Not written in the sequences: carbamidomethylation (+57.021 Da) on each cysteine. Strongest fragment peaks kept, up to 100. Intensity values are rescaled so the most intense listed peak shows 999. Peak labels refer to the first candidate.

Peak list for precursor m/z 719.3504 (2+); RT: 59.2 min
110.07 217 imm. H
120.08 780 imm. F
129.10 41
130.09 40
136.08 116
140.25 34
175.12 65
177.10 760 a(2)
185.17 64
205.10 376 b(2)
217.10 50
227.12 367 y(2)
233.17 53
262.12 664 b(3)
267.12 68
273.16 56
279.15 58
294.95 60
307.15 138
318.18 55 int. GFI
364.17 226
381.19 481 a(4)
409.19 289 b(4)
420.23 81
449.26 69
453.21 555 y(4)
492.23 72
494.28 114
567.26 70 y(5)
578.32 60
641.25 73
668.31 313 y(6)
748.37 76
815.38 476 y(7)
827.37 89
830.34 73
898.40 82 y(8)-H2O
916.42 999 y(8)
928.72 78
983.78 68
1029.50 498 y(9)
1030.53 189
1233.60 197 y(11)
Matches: {"GFGFITFTNPEHA": "secure, 99%"}
PTMs: none; Monoisotopic mass: 1436.6725 Da; Precursor neutral mass: 1436.686 Da

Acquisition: The material is from Homo sapiens. These are HCD spectra.